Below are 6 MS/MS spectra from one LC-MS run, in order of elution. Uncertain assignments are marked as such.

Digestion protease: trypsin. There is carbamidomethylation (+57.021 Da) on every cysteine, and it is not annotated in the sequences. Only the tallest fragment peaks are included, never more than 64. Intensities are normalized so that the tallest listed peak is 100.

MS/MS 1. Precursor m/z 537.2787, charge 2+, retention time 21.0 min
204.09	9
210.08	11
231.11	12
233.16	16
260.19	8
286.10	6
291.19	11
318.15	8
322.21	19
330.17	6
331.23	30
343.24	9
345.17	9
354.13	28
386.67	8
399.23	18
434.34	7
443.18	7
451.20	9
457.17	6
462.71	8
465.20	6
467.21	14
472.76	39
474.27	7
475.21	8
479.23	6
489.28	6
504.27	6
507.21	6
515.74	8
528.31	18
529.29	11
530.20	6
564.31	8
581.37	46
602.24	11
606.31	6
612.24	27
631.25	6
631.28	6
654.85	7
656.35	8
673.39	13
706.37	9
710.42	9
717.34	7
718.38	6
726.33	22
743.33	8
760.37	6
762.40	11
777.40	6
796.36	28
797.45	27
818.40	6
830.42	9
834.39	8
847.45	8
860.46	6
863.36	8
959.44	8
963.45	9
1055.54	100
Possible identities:
1. EFSEHIALK: 80%
2. another sequence or form: 20%
Matched peaks: 581.37: y5, 472.76: y8^2+, 331.23: y3, 796.36: b7-H2O, 797.45: y7, 612.24: b5-H2O, 399.23: y7^2+, 291.19: y5^2+, 710.42: y6, 260.19: y2, 743.33: b6

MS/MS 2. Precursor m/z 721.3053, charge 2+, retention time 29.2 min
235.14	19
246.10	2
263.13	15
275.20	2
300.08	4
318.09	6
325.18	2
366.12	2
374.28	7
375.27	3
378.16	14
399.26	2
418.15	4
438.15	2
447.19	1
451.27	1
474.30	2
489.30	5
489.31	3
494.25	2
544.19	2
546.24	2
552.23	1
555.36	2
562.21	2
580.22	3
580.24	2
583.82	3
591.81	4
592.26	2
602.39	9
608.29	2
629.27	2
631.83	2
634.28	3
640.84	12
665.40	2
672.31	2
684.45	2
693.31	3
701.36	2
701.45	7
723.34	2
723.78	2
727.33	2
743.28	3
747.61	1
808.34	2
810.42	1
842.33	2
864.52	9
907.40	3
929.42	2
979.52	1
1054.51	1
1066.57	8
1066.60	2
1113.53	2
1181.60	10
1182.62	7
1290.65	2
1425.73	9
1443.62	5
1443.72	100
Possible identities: unidentified

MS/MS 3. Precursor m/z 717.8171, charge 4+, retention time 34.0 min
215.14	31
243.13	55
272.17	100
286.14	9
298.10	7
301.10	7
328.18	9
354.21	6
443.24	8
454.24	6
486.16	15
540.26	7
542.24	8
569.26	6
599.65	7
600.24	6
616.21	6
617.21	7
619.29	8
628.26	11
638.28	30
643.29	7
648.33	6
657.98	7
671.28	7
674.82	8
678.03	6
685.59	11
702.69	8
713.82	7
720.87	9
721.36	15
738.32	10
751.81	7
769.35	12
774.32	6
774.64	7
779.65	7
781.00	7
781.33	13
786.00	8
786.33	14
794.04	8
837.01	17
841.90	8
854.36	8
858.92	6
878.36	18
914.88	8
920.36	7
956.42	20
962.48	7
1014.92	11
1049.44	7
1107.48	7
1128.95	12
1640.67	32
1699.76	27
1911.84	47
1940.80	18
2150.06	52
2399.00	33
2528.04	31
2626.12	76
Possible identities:
1. ELVEGENADPDYFGRDTGDASKDDPR: 60%
2. another sequence or form: 40%
Matched peaks: 272.17: y2, 2626.12: y24, 243.13: b2, 1911.84: y17, 215.14: a2, 1699.76: y15, 956.42: y17^2+, 781.33: y21^3+ isotope, 286.14: int VEG, 1049.44: y19^2+, 781.00: y21^3+

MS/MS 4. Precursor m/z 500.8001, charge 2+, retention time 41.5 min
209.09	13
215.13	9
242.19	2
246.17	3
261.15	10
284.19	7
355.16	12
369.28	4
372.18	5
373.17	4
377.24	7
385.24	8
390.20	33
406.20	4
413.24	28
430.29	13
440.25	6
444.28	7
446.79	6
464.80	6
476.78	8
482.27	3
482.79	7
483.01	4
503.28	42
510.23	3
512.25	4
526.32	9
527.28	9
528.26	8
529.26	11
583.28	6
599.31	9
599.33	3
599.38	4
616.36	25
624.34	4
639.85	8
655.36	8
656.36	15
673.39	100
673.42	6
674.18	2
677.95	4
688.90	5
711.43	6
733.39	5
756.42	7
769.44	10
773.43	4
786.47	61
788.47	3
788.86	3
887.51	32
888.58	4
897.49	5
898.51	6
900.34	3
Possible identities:
1. LTLGIIENK: 70%
2. ITGILADAVK: 25%
Another sequence also explains some of the peaks.
Matched peaks, assuming the first: 673.39: y6, 786.47: y7, 503.28: y4, 390.20: y3, 887.51: y8, 413.24: int GIIE, 616.36: y5, 656.36: y6-NH3, 769.44: y7-NH3, 261.15: y2, 215.13: b2, 385.24: b4, 372.18: y3-H2O, 373.17: y3-NH3, 599.33: y5-NH3

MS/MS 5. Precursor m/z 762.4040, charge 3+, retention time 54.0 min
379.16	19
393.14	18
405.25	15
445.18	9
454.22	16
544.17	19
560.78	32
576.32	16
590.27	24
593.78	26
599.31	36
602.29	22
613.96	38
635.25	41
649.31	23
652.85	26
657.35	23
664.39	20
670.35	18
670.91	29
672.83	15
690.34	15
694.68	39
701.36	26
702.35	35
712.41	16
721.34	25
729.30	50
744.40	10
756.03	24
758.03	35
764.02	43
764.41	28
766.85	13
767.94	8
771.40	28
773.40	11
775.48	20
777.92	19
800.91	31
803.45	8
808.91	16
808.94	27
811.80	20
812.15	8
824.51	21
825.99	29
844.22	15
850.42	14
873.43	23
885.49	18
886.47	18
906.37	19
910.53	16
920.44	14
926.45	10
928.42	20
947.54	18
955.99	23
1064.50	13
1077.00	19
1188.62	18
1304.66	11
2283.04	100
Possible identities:
1. NDYIETTRPLVVITAPGPGSGK: 85%
2. another sequence or form: 15%
Matched peaks: 599.31: y7, 825.99: y17^2+, 771.40: y9, 593.78: b10-NH3^2+, 701.36: b12^2+, 602.29: b10^2+, 393.14: b3, 670.35: y8

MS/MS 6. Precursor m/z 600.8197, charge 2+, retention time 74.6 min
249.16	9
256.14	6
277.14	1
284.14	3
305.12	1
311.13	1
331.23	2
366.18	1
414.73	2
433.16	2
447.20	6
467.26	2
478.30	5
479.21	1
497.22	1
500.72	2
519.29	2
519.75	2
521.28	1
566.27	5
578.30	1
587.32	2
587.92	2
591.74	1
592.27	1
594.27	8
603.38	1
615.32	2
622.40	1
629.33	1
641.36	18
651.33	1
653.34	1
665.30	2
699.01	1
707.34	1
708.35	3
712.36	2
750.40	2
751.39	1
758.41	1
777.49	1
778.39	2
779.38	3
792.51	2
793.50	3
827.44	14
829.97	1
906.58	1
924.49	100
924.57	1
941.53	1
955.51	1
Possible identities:
1. YLPWYFLAK: 90%
Matched peaks: 924.49: y7, 641.36: y5, 827.44: y6, 249.16: a2, 594.27: int PWYF, 447.20: int PWY, 478.30: y4, 284.14: int PW, 519.29: y8^2+, 331.23: y3, 707.34: int PWYFL